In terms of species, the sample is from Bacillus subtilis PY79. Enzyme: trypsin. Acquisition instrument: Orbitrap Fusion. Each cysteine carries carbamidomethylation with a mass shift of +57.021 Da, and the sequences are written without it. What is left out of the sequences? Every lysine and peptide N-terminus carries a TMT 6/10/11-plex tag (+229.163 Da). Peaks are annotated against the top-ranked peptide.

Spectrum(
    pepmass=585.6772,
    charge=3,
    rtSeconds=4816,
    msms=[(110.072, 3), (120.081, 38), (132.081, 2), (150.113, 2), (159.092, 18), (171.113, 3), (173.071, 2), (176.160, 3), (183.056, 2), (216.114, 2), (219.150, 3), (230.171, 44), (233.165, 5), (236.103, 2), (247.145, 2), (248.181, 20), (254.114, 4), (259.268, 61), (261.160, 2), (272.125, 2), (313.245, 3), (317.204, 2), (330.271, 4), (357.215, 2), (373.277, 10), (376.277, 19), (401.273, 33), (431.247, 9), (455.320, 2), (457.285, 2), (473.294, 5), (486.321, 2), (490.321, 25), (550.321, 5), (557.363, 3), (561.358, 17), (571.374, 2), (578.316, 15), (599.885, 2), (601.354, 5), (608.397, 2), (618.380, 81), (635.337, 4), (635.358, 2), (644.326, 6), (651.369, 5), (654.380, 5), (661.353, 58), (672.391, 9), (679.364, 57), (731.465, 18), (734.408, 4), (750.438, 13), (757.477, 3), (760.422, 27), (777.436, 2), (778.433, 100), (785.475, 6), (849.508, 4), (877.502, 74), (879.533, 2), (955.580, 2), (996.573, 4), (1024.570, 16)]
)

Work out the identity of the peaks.
120.081 immonium F
171.113 internal-LG
219.150 internal-VF-CO
230.171 intact tag
233.165 internal-FL-CO
247.145 internal-VF
261.160 internal-FL
317.204 b1
376.277 y1
431.247 b2
473.294 y2-NH3
490.321 y2
550.321 a3
561.358 y3
578.316 b3
601.354 y4-NH3
618.380 y4
651.369 a4
654.380 y10-NH3++
661.353 b4-H2O
679.364 b4
731.465 y5
750.438 a5
760.422 b5-H2O
778.433 b5
849.508 a6
877.502 b6
996.573 a7
1024.570 b7

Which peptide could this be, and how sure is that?
SNFTVVFLGANK, probability 99%

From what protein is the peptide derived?
Transcription-repair-coupling factor (mfd, P37474), residues 406 to 417.

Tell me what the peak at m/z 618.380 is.
m/z 618.380 represents y4, namely the last 4 residues (GANK), charge 1+.

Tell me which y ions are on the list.
y1, y2, y3, y4 and y5.

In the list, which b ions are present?
b1, b2, b3, b4, b5, b6 and b7.